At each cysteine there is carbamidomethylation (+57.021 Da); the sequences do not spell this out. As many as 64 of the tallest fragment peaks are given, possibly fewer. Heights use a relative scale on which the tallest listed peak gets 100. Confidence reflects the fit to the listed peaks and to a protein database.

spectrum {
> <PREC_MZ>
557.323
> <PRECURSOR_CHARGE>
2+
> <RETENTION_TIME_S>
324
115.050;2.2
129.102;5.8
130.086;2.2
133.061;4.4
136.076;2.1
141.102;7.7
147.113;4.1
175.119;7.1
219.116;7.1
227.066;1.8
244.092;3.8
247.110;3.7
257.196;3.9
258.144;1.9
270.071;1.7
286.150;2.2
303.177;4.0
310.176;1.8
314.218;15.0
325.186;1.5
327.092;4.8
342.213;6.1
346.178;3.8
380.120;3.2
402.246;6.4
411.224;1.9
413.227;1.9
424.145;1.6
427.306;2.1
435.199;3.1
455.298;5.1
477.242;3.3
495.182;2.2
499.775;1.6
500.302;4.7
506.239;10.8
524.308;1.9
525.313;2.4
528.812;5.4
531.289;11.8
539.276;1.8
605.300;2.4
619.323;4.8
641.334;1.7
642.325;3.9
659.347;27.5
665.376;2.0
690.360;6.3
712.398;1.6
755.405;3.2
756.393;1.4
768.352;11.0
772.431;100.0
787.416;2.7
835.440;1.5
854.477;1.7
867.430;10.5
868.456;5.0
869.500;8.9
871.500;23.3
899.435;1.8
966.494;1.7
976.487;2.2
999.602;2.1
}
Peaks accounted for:
mz,ion
175.119,y1 +R
303.177,y2 +Q
402.246,y3 +V
531.289,y4 +E
659.347,y5 +Q
772.431,y6 +L
871.500,y7 +V
342.213,b2 +K(gg)V
455.298,b3 +L
712.398,b5 +QE
286.150,y2-NH3
641.334,y5-H2O
642.325,y5-NH3
755.405,y6-NH3
854.477,y7-NH3
325.186,b2-NH3
314.218,a2
427.306,a3
Proposed peptide: K(gg)VLQEVQR
Reliability: 99%
Modifications: a diglycine remnant of ubiquitin on K1 | Elemental formula: C47H84N16O15 | Theoretical neutral mass: 1112.6302 Da | Share of listed intensity explained: 56% | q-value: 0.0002 | Protein: Thiol S-methyltransferase TMT1B (Tmt1b, Q9DD20) | Protein positions: 155-162 | Observed mass: 1112.631 Da

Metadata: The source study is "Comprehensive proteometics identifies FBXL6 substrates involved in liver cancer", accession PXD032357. Organism of origin: Mus musculus. Sample conditions: material: liver tissue; health: hepatocellular carcinoma. Protease for the digest: trypsin. Acquisition: HCD on Orbitrap Fusion.